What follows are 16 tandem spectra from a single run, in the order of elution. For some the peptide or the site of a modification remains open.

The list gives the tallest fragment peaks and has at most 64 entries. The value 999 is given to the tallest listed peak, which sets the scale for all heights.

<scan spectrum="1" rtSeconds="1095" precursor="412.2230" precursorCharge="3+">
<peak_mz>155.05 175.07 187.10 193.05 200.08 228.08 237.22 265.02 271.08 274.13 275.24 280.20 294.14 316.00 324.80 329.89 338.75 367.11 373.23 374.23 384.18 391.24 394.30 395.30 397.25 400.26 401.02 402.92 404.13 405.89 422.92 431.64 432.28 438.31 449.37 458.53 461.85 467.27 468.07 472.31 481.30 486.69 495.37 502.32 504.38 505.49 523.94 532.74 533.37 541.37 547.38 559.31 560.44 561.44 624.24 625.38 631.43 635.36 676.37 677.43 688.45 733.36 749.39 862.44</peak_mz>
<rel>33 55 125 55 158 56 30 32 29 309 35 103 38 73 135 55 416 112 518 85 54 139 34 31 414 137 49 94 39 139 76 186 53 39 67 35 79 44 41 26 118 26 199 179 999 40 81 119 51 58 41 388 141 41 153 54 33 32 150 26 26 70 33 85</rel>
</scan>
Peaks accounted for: y1 +R (175.07) | y2 +V (274.13) | y3 +V (373.23) | y3++ (187.10) | y4 +E (502.32) | y5 +G (559.31) | y5++ (280.20) | y6 +E (688.45) | y8++ +RY (504.38) | b2 +(cam)-GI (228.08) | b3 +R (384.18) | b4 +Y (547.38) | b5 +E (676.37) | b5++ (338.75) | b6 +G (733.36) | b6++ (367.11) | b7 +E (862.44) | b7++ (431.64) | b8++ +V (481.30) | y8-H2O++ (495.37) | a2 (200.08) | y3 M+1 (374.23) | y5 M+1 (560.44) | b5 M+1 (677.43)
Top hit: (cam)-GIRYEGEVVR
How sure: leaning
Next best: -
Neutral mass: 1233.647 Da

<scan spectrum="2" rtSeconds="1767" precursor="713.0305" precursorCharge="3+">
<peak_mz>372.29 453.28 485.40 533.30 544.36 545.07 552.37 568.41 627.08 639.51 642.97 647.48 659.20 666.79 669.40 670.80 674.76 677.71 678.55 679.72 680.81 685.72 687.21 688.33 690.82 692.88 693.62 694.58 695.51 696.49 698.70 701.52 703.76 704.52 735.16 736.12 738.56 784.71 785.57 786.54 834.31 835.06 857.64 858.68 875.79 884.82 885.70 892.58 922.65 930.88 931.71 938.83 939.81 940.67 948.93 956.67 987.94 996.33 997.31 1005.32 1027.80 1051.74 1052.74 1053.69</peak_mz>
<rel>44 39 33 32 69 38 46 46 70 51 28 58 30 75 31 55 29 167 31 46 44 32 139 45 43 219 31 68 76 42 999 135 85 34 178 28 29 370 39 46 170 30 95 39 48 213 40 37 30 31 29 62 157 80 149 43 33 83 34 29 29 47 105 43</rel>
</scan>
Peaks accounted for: y13++ (735.16) | y14++ +V (784.71) | y15++ +V (834.31) | y16++ +T (884.82) | y17++ +Q (948.93) | b6 (669.40) | b18++ (996.33) | b13-H2O++ or y6-NH3 (701.52)
Top hit: (+26)-TNQTVVHEDNAAIRGMINK
How sure: leaning
Next best: -
Neutral mass: 2136.070 Da

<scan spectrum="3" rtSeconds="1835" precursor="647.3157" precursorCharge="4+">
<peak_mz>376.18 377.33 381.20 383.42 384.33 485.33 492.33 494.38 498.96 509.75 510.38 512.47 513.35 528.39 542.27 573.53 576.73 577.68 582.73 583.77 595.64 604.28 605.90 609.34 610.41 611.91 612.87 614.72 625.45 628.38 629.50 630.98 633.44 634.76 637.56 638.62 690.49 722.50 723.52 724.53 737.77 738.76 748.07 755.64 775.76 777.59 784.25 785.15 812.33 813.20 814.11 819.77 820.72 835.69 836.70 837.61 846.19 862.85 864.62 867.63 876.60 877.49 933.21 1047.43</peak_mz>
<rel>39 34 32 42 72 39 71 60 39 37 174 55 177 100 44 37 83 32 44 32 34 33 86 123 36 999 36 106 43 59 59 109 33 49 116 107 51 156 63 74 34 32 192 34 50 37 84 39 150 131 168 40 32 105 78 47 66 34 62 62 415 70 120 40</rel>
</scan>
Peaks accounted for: y3 +PHK (381.20) | y4 +L (494.38) | y5 +D (609.34) | y6 +L (722.50) | y7 +I (835.69) | b11++ (633.44) | b12++ +N (690.49) | b13++ +D (748.07) | b14++ +Q(deam) (812.33) | b15++ +Q (876.60) | b16++ +I (933.21) | b21+++ (814.11) | y5 M+1 (610.41) | y6 M+1 (723.52)
Top hit: RGMMTTVHSYTNDQ(deam)QILDLPHK
How sure: tentative
Next best: RGMMTTVHSYTNDQQ(deam)ILDLPHK - doubtful; RGMMTTVHSYTN(deam)DQQILDLPHK - doubtful
The doubt is over which residue is modified.
Protein's organism: Bacillus subtilis | Neutral mass: 2585.234 Da

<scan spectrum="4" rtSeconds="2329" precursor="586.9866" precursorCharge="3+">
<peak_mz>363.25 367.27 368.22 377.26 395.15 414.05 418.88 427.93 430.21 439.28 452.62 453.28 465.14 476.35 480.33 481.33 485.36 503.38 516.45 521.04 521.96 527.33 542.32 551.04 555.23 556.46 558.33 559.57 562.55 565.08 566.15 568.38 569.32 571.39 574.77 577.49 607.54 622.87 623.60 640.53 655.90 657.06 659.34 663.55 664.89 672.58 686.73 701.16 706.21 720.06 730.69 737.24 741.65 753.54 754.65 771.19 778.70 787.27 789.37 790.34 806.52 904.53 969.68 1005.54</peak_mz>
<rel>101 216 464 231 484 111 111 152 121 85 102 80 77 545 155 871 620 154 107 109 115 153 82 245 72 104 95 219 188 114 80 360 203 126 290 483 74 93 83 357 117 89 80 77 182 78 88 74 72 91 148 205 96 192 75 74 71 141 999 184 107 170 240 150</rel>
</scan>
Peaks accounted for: y4 (430.21) | y5 +F (577.49) | y7 +PD (789.37) | y8 +D (904.53) | y9 +T (1005.54) | y9++ (503.38) | b5 (527.33) | b6 +I (640.53) | b7 +L (753.54) | b8++ +T (427.93) | b9 +D (969.68) | b9++ (485.36) | b15++ (806.52) | y11-H2O++ (607.54) | b7 M+1 (754.65) | y7 M+1 (790.34)
Top hit: TRGVIILTDPDFPGEK isolated at M+1
How sure: confident
Next best: -
Modifications: none | Bonds covered: 8 of 15 | Protein's organism: Bacillus subtilis | Neutral mass: 1757.938 Da (M+1 peak)

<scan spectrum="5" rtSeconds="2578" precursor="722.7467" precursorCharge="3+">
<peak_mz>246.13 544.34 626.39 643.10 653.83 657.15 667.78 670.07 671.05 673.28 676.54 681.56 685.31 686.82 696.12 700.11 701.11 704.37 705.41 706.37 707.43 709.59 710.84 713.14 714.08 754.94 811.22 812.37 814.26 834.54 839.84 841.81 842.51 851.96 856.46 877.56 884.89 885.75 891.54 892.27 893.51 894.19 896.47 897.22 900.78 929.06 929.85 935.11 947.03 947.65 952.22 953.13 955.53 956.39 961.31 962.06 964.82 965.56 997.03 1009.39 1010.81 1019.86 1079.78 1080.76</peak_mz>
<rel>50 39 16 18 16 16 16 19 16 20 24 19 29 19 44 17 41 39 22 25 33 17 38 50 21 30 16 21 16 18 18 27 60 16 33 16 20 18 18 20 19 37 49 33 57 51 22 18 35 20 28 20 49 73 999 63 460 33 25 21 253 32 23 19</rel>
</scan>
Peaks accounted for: y2 +VK (246.13) | y10++ (544.34) | y18++ (929.06) | y19++ +A (964.82) | b11 (1079.78) | b15++ (754.94) | b18++ +VAL (896.47) | b19++ +E (961.31) | b20++ +V (1010.81) | b11 M+1 (1080.76)
Top hit: (+26)-IVAAGSGRVLESGERVALEVK
How sure: leaning
Next best: -
Neutral mass: 2165.218 Da

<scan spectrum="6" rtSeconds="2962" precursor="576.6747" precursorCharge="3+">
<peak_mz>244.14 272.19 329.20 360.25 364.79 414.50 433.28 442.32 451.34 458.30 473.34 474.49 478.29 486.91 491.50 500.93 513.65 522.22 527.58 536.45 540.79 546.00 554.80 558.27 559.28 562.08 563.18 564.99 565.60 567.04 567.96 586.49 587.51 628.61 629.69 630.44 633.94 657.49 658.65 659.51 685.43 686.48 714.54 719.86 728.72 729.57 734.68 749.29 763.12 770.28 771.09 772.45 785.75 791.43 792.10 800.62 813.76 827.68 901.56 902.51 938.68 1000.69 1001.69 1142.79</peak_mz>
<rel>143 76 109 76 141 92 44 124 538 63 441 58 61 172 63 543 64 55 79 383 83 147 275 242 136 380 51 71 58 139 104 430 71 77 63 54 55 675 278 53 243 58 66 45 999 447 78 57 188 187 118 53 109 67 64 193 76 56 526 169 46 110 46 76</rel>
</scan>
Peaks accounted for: y3 +RGK (360.25) | y4 +L (473.34) | y5 +I (586.49) | y6 +A (657.49) | y7++ +A (364.79) | y8 +V (827.68) | y8++ (414.50) | y15++ (785.75) | b2 +(cam)-TL (272.19) | b3 +G (329.20) | b6 +RLS (685.43) | b7 +S (772.45) | b8 +E (901.56) | b8++ (451.34) | b9 +V (1000.69) | b9++ (500.93) | b10++ +A (536.45) | b11 +A (1142.79) | b12++ +I (628.61) | b14++ +LR (763.12) | b15++ +G (791.43) | y9-H2O (938.68) | b8-H2O++ (442.32) | a2 (244.14) | y7 or y14++ (728.72) | y4 M+1 (474.49) | y5 M+1 (587.51) | y6 M+1 (658.65) | b6 M+1 (686.48) | b8 M+1 (902.51) | b9 M+1 (1001.69)
Top hit: (cam)-TLGRLSSEVAAILRGK
How sure: leaning
Next best: -
Neutral mass: 1727.002 Da

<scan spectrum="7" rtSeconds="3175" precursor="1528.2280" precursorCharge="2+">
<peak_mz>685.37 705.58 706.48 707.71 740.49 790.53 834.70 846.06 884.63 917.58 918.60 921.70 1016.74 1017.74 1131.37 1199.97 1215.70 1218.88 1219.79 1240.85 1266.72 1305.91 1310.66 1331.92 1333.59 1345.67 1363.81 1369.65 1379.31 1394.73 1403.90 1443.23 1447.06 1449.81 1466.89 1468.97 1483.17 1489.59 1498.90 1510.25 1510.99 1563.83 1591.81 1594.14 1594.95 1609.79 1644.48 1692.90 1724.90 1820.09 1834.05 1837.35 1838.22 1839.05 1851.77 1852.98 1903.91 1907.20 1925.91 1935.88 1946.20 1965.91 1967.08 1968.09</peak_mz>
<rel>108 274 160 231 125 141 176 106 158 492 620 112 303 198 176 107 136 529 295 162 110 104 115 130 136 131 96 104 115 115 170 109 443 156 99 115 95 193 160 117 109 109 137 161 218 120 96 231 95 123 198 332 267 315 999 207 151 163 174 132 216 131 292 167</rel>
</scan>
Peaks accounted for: y6 (705.58) | y8 +PD (917.58) | y9 +V (1016.74) | y11 +SD (1218.88) | y12 +L (1331.92) | y13 +D (1447.06) | y14 +M(ox) (1594.14) | y15 +V (1692.90) | y18 +DGT (1965.91) | b7 (834.70) | b8 +S (921.70) | y17-NH3 (1834.05) | y6 M+1 (706.48) | y9 M+1 (1017.74) | y11 M+1 (1219.79)
Top hit: VTEEVIYSPADGTVM(ox)DLSDVPDPVFSQK isolated at M+1
How sure: fairly confident
Next best: -
Modifications: oxidation on M15 | Bonds covered: 11 of 27 | Protein's organism: Bacillus subtilis | Neutral mass: 3054.441 Da (M+1 peak)

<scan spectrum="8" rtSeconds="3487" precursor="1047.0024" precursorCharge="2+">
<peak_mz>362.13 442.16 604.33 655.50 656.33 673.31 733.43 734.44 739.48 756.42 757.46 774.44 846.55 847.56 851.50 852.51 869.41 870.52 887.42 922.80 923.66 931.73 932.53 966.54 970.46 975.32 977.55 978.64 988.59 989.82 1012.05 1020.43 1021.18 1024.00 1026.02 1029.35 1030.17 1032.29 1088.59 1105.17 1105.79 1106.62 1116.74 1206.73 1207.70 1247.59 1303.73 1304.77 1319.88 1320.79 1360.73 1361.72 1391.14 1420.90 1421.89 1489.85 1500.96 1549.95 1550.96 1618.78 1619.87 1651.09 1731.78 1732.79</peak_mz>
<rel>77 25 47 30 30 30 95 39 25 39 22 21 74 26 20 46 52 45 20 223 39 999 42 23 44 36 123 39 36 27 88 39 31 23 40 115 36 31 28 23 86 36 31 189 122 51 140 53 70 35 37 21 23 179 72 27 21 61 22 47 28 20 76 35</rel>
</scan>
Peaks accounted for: y3 +SQK (362.13) | y5 +EI (604.33) | y6 +E (733.43) | y7 +I (846.55) | y8 +M (977.55) | y9 +Q (1105.79) | y10 +T (1206.73) | y11 +L (1319.88) | y12 +T (1420.90) | y13 +E (1549.95) | y16++ +PNT (931.73) | b6 (673.31) | b7 +T (774.44) | b8 +L (887.42) | b9 +T (988.59) | b10 +Q (1116.74) | b11 +M (1247.59) | b12 +I (1360.73) | b13 +E (1489.85) | b14 +E (1618.78) | b15 +I (1731.78) | y16-H2O++ (922.80) | b6-H2O (655.50) | b6-NH3 (656.33) | b7-H2O (756.42) | b8-H2O (869.41) | b9-H2O (970.46) | y6 M+1 (734.44) | y7 M+1 (847.56) | y8 M+1 (978.64) | y9 M+1 (1106.62) | y10 M+1 (1207.70) | y11 M+1 (1320.79) | b12 M+1 (1361.72) | y12 M+1 (1421.89) | y13 M+1 (1550.96) | b14 M+1 (1619.87) | b15 M+1 (1732.79)
Top hit: (cam)-SSPNTETLTQMIEEISQK
How sure: leaning
Next best: -
Neutral mass: 2091.990 Da

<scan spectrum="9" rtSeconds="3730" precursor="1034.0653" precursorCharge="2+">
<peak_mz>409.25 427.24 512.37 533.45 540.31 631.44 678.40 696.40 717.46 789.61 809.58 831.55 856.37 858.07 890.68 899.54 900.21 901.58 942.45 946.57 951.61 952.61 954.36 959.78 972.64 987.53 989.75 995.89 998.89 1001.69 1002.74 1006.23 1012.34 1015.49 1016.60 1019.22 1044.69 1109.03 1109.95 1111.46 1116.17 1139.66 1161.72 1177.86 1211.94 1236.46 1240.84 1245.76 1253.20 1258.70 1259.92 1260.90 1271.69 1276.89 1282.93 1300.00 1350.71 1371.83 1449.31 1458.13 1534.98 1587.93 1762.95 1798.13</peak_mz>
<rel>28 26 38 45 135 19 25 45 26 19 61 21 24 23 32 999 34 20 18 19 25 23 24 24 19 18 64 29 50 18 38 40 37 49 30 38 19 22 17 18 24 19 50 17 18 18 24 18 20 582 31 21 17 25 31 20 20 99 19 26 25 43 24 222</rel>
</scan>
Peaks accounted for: y5 (533.45) | y7 +AI (717.46) | y9 +LE (959.78) | y11 +SD (1161.72) | y12 +P (1258.70) | y13 +I (1371.83) | y15 +SE (1587.93) | y17 +PI (1798.13) | y17++ (899.54) | b6 (696.40) | b7 +I (809.58) | b12 (1350.71) | b14 +AI (1534.98) | b16 +DI (1762.95) | y12-H2O (1240.84) | b6-H2O (678.40)
Top hit: (cam)-IVPISEIPSDLEAIDIGTK
How sure: leaning
Next best: -
Neutral mass: 2066.116 Da

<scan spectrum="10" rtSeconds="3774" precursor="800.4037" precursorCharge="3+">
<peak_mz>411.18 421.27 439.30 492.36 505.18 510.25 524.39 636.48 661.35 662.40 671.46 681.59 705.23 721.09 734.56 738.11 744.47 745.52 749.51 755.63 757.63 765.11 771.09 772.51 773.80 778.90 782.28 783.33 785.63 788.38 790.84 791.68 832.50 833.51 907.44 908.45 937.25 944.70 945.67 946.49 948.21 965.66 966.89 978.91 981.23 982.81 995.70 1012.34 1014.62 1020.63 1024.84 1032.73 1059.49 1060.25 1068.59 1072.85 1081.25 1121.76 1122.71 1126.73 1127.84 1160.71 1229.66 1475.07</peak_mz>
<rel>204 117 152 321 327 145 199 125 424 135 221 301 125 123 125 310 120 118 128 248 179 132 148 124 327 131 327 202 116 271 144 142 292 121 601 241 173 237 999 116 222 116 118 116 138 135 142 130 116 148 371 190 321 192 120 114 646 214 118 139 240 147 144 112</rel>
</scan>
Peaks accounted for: y4 (505.18) | y6 +GV (661.35) | y8 +VM(ox) (907.44) | y9 +I (1020.63) | y10 +T (1121.76) | y17++ (945.67) | y18++ +A (981.23) | y19++ +S (1024.84) | y20++ +I (1081.25) | b4 (439.30) | b5 +A (510.25) | b18++ (948.21) | b4-H2O (421.27) | b5-H2O (492.36) | b13-H2O++ (681.59) | b14-H2O++ (738.11) | y6 M+1 (662.40) | y8 M+1 (908.45) | y10 M+1 (1122.71)
Top hit: (+26)-VIISAPANEEDITIVM(ox)GVNEDK
How sure: doubtful
Next best: -
Neutral mass: 2398.189 Da

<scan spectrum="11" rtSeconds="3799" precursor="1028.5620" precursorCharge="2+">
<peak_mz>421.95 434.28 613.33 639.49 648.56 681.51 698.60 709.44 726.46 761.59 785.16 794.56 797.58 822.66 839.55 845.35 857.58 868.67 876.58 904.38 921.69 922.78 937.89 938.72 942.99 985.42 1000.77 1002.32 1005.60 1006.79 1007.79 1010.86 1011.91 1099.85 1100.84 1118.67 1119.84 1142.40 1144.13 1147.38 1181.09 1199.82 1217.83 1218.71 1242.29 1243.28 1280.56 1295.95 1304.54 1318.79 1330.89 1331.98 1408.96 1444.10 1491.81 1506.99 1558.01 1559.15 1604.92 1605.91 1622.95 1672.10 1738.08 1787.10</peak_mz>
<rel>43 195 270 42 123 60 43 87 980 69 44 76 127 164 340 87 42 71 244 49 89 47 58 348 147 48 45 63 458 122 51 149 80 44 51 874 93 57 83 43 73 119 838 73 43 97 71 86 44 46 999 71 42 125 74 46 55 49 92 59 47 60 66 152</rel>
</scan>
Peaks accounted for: y4 (434.28) | y6 +TL (648.56) | y7 +L (761.59) | y8 +D (876.58) | y9 +E (1005.60) | y10 +L (1118.67) | y11 +V (1217.83) | y12 +I (1330.89) | y13 +I (1444.10) | y14 +N (1558.01) | y15 +N (1672.10) | y16 +D (1787.10) | b5 (613.33) | b6 +I (726.46) | b7 +I (839.55) | b8 +V (938.72) | b11 +LED (1295.95) | b12 +L (1408.96) | b14 +TL (1622.95) | b15 +D (1738.08) | y11-H2O (1199.82) | b6-NH3 (709.44) | b7-NH3 (822.66) | b8-NH3 (921.69) | b13-H2O (1491.81) | b14-H2O (1604.92) | a6 (698.60) | b8-NH3 M+1 (922.78) | y9 M+1 (1006.79) | y10 M+1 (1119.84) | y11 M+1 (1218.71) | y12 M+1 (1331.98) | y14 M+1 (1559.15)
Top hit: (cam)-VIDNNIIVLEDLTLDTAK
How sure: tentative
Next best: VID(cam)NNIIVLEDLTLDTAK - doubtful
The doubt is over which residue is modified.
Neutral mass: 2055.109 Da

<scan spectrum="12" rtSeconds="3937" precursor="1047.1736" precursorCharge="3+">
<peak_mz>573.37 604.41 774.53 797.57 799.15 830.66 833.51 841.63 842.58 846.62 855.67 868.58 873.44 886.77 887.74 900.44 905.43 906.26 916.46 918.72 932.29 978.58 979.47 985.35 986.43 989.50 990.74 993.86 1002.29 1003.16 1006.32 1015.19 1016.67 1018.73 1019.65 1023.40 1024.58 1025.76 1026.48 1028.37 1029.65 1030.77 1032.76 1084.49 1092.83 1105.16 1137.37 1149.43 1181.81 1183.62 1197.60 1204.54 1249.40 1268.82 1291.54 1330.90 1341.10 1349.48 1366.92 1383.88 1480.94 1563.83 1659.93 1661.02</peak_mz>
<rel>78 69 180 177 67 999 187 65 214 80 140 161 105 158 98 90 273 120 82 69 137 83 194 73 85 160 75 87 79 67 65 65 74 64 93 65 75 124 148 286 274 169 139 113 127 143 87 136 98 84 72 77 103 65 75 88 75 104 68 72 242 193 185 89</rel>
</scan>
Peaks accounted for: y6 (604.41) | y8 +GL (774.53) | y9 +V (873.44) | y16 (1659.93) | y16++ (830.66) | y20++ (1032.76) | b7 (833.51) | b9 +VG (989.50) | b14 (1480.94) | b22++ (1183.62) | b24++ +GL (1268.82) | b5-H2O (573.37) | y16 M+1 (1661.02)
Top hit: (+26)-AENYSLEVGSGSFIPGFEDQLVGLEAGAEK
How sure: doubtful
Next best: -
Neutral mass: 3138.499 Da

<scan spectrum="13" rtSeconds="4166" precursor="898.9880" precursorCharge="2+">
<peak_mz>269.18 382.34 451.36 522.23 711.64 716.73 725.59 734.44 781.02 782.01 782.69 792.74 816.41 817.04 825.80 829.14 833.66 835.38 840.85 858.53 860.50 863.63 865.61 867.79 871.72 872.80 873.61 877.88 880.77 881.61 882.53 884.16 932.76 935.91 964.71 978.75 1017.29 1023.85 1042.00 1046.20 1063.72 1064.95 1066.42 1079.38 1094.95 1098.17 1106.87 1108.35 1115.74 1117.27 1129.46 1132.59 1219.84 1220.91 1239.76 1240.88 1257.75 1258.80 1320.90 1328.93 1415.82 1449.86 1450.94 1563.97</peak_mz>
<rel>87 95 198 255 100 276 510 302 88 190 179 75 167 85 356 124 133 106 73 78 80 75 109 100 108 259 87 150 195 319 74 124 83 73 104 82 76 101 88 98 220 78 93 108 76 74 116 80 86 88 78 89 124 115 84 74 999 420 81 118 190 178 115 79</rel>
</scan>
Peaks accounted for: y6 (734.44) | y7 +V (833.66) | y11 (1257.75) | y12 +A (1328.93) | y13 +S (1415.82) | b2 +(+26)-EL (269.18) | b3 +L (382.34) | b8 (865.61) | b9 +V (964.71) | b10 +V (1063.72) | b11 +R (1219.84) | b12 +T (1320.90) | b13 +E (1449.86) | b13++ (725.59) | b14++ +L (782.01) | b15++ +S (825.80) | y11-H2O (1239.76) | b4-H2O (451.36) | b11 M+1 (1220.91) | y11-H2O M+1 (1240.88) | y11 M+1 (1258.80) | b13 M+1 (1450.94)
Top hit: (+26)-ELLSAPLDVVRTELSE
How sure: fairly confident
Next best: -
Modifications: an acetaldehyde adduct on the N-terminus | Bonds covered: 12 of 15 | Protein's organism: Bacillus subtilis | Neutral mass: 1795.961 Da

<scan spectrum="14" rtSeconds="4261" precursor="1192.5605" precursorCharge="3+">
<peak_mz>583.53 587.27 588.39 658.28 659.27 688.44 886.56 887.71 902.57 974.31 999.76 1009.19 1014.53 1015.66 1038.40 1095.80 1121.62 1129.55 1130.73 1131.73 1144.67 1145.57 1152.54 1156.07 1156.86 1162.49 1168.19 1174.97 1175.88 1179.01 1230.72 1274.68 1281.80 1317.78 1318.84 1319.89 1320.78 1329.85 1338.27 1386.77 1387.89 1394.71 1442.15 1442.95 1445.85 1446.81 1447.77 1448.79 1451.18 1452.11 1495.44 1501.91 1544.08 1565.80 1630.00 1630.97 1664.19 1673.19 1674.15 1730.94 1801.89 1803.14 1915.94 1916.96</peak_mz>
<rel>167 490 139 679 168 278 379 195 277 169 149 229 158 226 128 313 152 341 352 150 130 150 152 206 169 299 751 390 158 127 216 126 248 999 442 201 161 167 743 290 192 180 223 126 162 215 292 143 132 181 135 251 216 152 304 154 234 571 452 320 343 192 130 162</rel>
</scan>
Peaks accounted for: y5 (587.27) | y6 +A (658.28) | y8 +DI (886.56) | y9 +Q (1014.53) | y10 +D (1129.55) | y11 +T (1230.72) | y12 +S (1317.78) | y13 +E (1446.81) | y18++ (974.31) | y19++ +Q(deam) (1038.40) | y20++ +D (1095.80) | y21++ +L (1152.54) | b6 (688.44) | b8 +DV (902.57) | b10 +NQ (1144.67) | b14 (1630.00) | b15 +T (1730.94) | b16 +A (1801.89) | b17 +N (1915.94) | b18++ +T (1009.19) | b23++ (1281.80) | b27++ (1495.44) | b30++ +NQI (1673.19) | y5 M+1 (588.39) | y6 M+1 (659.27) | y8 M+1 (887.71) | y12 M+1 (1318.84) | b14 M+1 (1630.97) | b17 M+1 (1916.96)
Top hit: MSDLLQDVNQQLDQ(deam)TANTLESTDQDIANQIRG
How sure: doubtful
Next best: MSDLLQDVN(deam)QQLDQTANTLESTDQDIANQIRG - doubtful; MSDLLQDVNQ(deam)QLDQTANTLESTDQDIANQIRG - doubtful; MSDLLQDVNQQ(deam)LDQTANTLESTDQDIANQIRG - doubtful
The doubt is over which residue is modified.
Protein's organism: Bacillus subtilis | Neutral mass: 3574.660 Da

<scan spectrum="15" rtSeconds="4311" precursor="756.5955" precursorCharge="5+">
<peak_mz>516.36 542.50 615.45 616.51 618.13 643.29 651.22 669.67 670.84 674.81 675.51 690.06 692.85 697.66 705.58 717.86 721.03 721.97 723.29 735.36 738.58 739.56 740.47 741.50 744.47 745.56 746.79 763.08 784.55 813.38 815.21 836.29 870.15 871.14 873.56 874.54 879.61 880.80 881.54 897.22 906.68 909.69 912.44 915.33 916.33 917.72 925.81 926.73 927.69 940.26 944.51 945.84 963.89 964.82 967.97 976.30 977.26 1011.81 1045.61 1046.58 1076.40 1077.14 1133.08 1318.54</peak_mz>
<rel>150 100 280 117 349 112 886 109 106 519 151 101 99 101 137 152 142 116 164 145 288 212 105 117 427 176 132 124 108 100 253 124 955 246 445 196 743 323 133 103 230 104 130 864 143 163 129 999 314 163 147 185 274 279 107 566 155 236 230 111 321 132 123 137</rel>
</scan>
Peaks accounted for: y5 (516.36) | y6 +V (615.45) | y7 +E (744.47) | y8 +E (873.56) | y9 +A (944.51) | y10 +T (1045.61) | y15++ (815.21) | y16++ +E (879.61) | y17++ +A (915.33) | y18++ +V (964.82) | b15++ (763.08) | b17++ +VD (870.15) | b18++ +L (926.73) | b19++ +V (976.30) | b20++ +A (1011.81) | b21++ +E (1076.40) | b25++ (1318.54) | y6 M+1 (616.51) | y7 M+1 (745.56) | y8 M+1 (874.54) | y10 M+1 (1046.58)
Top hit: LN(deam)GGAM(ox)RVPTPNVSLVDLVAELNQEVTAEEVNAALK
How sure: tentative
Next best: LNGGAM(ox)RVPTPN(deam)VSLVDLVAELNQEVTAEEVNAALK - doubtful
The doubt is over which residue is modified.
Neutral mass: 3777.941 Da

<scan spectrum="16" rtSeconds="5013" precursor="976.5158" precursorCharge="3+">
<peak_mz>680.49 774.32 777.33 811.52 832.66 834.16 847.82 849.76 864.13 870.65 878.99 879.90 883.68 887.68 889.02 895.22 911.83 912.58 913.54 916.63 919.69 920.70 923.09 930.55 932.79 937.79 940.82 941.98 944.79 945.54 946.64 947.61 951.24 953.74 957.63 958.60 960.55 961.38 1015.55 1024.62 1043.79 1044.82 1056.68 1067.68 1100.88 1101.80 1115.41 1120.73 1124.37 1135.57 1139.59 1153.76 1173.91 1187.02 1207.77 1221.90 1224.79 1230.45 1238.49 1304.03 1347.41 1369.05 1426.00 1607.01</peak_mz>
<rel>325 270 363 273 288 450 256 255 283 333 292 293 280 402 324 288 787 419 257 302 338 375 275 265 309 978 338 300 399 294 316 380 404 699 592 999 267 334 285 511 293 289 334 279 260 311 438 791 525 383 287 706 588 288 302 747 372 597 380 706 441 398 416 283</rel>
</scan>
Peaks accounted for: y6 (680.49) | y9 +GTV (937.79) | y10 +S (1024.62) | y11 +E (1153.76) | y12 +A (1224.79) | b17-H2O++ (878.99) | b20-H2O++ (1015.55)
Top hit: KAEQAN(deam)VGITFSEITLAESGTVVLFSSK
How sure: doubtful
Next best: KAEQ(deam)ANVGITFSEITLAESGTVVLFSSK - doubtful; KAEQANVGITFSEITLAESGTVVLFSSK isolated at M+1 - doubtful
Neutral mass: 2926.526 Da

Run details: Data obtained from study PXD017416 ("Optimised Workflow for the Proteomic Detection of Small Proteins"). The sample was prepared from Bacillus subtilis subsp. subtilis str. 168. Recorded for this sample: strain: 168 trp+; material: cells (intracellular proteins); extract: Lys-C digest; method: LTQ Orbitrap Elite, CID. Fragment ions were generated by CID. Fragment m/z values are accurate only to about 0.5.